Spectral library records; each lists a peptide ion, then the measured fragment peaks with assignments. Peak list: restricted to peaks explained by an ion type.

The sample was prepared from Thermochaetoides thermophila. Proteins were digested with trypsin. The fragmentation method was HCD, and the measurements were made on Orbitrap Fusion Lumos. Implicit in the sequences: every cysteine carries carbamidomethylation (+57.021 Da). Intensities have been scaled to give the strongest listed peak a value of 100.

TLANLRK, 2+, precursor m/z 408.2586
-----
187.144(100.00) "a2"
601.378(95.70) "y5"
215.139(20.43) "b2"
530.341(20.13) "y4"
584.351(9.56) "y5-NH3"
357.735(8.70) "y6^2+"
714.461(6.79) "y6"
301.192(6.73) "y5^2+"
416.297(4.77) "y3"
513.314(4.48) "y4-NH3"
455.272(3.29) "int(ANLR)"
286.174(1.38) "b3"
186.087(1.33) "int(AN)"
185.128(1.21) "int(LA)"
265.674(1.12) "y4^2+"
399.250(1.06) "parent-H2O^2+"
197.128(1.02) "b2-H2O"
-----
Certainty: 98%

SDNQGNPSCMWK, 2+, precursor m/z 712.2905
-----
808.348(100.00) "y6"
979.412(48.02) "y8"
922.391(16.28) "y7"
333.192(16.20) "y2"
624.263(11.75) "y4"
243.109(10.66) "int(NQ)"
203.066(10.42) "b2"
464.233(10.22) "y3"
1090.444(9.23) "y9-NH3"
476.163(9.12) "int(PSCM)"
317.109(7.73) "b3"
345.123(7.70) "int(PSC)"
662.243(6.44) "int(PSCMW)"
299.099(6.07) "b3-H2O"
445.168(5.77) "b4"
599.206(5.17) "b6-NH3"
1107.469(4.63) "y9"
790.337(4.23) "y6-H2O"
327.112(4.22) "int(PSC-H2O)"
485.163(4.11) "b5-NH3"
502.189(4.05) "b5"
428.141(3.57) "b4-NH3"
404.678(3.00) "y6^2+"
545.234(2.90) "y9-H2O^2+"
300.130(2.81) "int(NQG)"
300.083(2.52) "b3-NH3"
616.233(2.37) "b6"
1221.512(2.35) "y10"
292.078(2.15) "int(CM)"
703.777(2.10) "parent-NH3^2+"
905.365(2.07) "y7-NH3"
230.077(2.06) "int(DN)"
316.166(1.93) "y2-NH3"
-----
Certainty: 99%

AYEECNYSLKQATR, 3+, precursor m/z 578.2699
-----
207.112(100.00) "a2"
749.850(73.94) "y12^2+"
685.328(36.26) "y11^2+"
620.808(30.58) "y10^2+"
803.471(26.73) "y7"
741.345(26.67) "y12-H2O^2+ M+1"
235.107(25.22) "b2"
740.844(23.87) "y12-H2O^2+"
475.262(20.58) "y4"
1080.575(15.31) "y9"
603.356(14.76) "y5"
676.324(14.36) "y11-H2O^2+"
716.440(11.26) "y6"
966.532(11.25) "y8"
265.118(9.30) "int(YE-CO)"
347.204(9.25) "y3"
275.081(6.82) "int(CN)"
483.772(6.80) "y8^2+"
401.111(6.11) "int(EEC-H2O)"
540.793(5.76) "y9^2+"
1240.605(5.34) "y10"
293.113(5.26) "int(YE)"
276.167(4.57) "y2"
402.240(4.32) "y7^2+"
831.386(4.25) "y13^2+"
259.092(4.16) "int(EE)"
612.796(4.08) "y10-NH3^2+ M+1"
241.082(3.96) "int(EE-H2O)"
612.296(3.79) "y10-NH3^2+"
364.151(3.57) "b3"
419.122(3.46) "int(EEC)"
554.590(3.30) "y13^3+"
290.079(3.28) "int(EC)"
1063.553(3.17) "y9-NH3"
-----
Certainty: 99%